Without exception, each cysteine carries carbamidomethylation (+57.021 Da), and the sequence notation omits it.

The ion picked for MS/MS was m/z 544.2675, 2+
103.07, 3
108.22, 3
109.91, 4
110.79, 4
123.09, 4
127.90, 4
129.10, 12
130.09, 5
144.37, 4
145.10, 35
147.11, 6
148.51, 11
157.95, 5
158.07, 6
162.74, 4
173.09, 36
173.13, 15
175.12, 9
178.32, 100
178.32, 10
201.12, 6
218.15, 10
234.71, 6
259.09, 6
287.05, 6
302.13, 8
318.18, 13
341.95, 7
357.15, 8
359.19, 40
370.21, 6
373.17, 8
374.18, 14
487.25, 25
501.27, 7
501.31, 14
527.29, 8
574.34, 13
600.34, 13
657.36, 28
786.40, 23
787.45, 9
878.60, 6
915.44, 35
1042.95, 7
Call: TAEEGIGAPDK
Probability: 99%
PTMs: none | Calculated monoisotopic mass: 1086.5193 Da | Matched intensity: 45% | Neutral mass: 1086.520 Da
Fragment ions:
- 129.10: y1-H2O
- 130.09: y1-NH3
- 145.10: a2
- 147.11: y1
- 173.09: b2
- 259.09: int EE
- 302.13: b3
- 359.19: y3
- 487.25: y5
- 600.34: y6
- 657.36: y7
- 786.40: y8
- 915.44: y9

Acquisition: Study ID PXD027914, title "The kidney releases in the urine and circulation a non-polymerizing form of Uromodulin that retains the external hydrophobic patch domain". Sample details: organism: Homo sapiens; method: Orbitrap Fusion Lumos, trypsin digest, EThcD. Enzyme used for proteolysis: trypsin. The method of fragmentation was HCD.